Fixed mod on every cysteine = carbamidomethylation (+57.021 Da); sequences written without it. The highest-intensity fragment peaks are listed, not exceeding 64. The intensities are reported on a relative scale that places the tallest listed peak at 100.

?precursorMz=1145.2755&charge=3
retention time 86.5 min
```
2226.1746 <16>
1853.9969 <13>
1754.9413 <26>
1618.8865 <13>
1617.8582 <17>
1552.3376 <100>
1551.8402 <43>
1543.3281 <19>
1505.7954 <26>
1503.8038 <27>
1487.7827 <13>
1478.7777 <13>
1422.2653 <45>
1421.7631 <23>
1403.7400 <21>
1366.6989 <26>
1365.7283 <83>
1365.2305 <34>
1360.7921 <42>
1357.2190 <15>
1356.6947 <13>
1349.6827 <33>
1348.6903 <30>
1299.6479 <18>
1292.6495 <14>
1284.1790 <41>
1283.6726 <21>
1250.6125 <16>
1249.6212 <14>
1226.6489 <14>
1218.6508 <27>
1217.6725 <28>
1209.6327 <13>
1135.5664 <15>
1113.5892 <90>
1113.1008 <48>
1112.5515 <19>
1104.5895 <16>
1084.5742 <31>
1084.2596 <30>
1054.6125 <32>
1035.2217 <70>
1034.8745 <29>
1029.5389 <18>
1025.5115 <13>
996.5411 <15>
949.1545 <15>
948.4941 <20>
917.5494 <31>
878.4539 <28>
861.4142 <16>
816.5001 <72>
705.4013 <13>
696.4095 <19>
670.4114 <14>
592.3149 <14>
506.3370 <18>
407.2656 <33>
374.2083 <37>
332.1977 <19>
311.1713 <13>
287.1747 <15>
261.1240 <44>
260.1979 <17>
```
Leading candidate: IAFPYLYNNLPHHVHLTWYHTPNVVFIK (confidence 99%)
Mods: none; Calculated monoisotopic mass: 3432.7924 Da; Explained intensity: 48%; Backbone bonds with an ion: 17 of 27; Measured neutral mass: 3432.805 Da; Order taken from the database: I1-F3, P4-Y5, N9-L10, P11-H13, L16-T17, P22-V24, I27-K28
Ion assignments: 260.1979 -> y2 | 407.2656 -> y3 | 506.3370 -> y4 | 816.5001 -> y7 | 917.5494 -> y8 | 1054.6125 -> y9 | 1217.6725 -> y10 | 1403.7400 -> y11 | 1617.8582 -> y13 | 1754.9413 -> y14 | 1853.9969 -> y15 | 1113.1008 -> y18++ | 1226.6489 -> y20++ | 1283.6726 -> y21++ | 1365.2305 -> y22++ | 1421.7631 -> y23++ | 1034.8745 -> y25+++ | 332.1977 -> b3 | 592.3149 -> b5 | 705.4013 -> b6 | 1209.6327 -> b10 | 1487.7827 -> y12-NH3 | 1104.5895 -> y18-NH3++ | 1356.6947 -> y22-NH3++ | 1250.6125 -> b20-NH3++ | 1349.6827 -> b22-NH3++ | 311.1713 -> internal PNV | 374.2083 -> internal PYL | 1284.1790 -> y21++ iso1 | 1365.7283 -> y22++ iso1 | 1422.2653 -> y23++ iso1

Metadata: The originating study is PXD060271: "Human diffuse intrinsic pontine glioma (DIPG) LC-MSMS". Origin (species): Homo sapiens. The sample: material: cells; extract: anti-Flag immunoprecipitation. Enzyme: trypsin. Fragment spectra were generated by HCD and measured on Q Exactive HF.